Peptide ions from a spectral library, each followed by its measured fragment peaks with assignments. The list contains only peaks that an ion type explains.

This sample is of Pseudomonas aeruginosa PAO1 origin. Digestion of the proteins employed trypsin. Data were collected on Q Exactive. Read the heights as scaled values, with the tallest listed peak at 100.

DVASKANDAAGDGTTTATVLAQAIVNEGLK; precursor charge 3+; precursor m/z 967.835
286.14; 6 (b3)
317.22; 18 (y3)
384.22; 8 (int. LAQA)
446.26; 19 (y4)
560.31; 47 (y5)
659.37; 45 (y6)
678.80; 8 (b15-H2O^2)
729.33; 20 (b16-H2O^2)
764.85; 9 (b17-H2O^2)
772.46; 53 (y7)
801.37; 10 (b8)
815.37; 31 (b18-H2O^2)
824.37; 7 (b18^2)
843.49; 57 (y8)
864.89; 9 (b19-H2O^2)
865.41; 7 (b19-NH3^2)
872.41; 9 (b9)
943.45; 27 (b10)
954.53; 24 (y9-NH3)
971.55; 50 (y9)
1042.59; 100 (y10)
1115.49; 16 (b12)
1138.64; 7 (y11-NH3)
1155.67; 90 (y11)
1254.73; 20 (y12)
1355.78; 33 (y13)
1746.82; 7 (b19)
Chance of being right: 0.99

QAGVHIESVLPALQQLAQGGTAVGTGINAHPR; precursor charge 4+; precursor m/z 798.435
242.15; 11 (int. LQ)
272.17; 31 (y2)
282.18; 16 (int. LPA)
409.23; 11 (y3)
410.24; 28 (int. PALQ)
452.24; 10 (b9-H2O^2)
517.78; 11 (b10^2)
538.30; 20 (y11-NH3^2)
566.31; 6 (b11^2)
594.31; 12 (y5)
601.83; 16 (b12^2)
606.33; 6 (b6)
654.35; 6 (y14^2)
709.86; 11 (y15-NH3^2)
717.37; 11 (b7-H2O)
718.37; 16 (y15^2)
722.41; 15 (b14^2)
753.89; 35 (y16^2)
764.41; 20 (y7)
805.38; 6 (b8-NH3)
810.44; 24 (y17^2)
822.41; 13 (b8)
834.46; 13 (b16-NH3^2)
865.46; 18 (y8)
874.46; 25 (y18^2)
903.47; 15 (b9-H2O)
904.46; 20 (b9-NH3)
921.48; 44 (b9)
922.48; 100 (y9)
929.98; 6 (y19-NH3^2)
938.49; 11 (y19^2)
986.52; 18 (y20-NH3^2)
1016.55; 15 (b10-H2O)
1017.54; 37 (b10-NH3)
1021.55; 26 (y10)
1034.56; 74 (b10)
1079.08; 18 (y22^2)
1079.58; 27 (y22^2 13C)
1092.58; 22 (y11)
1202.64; 14 (b12)
1298.71; 6 (b13-NH3)
1307.69; 23 (y14)
1435.74; 12 (y15)
1506.78; 6 (y16)
Chance of being right: 0.99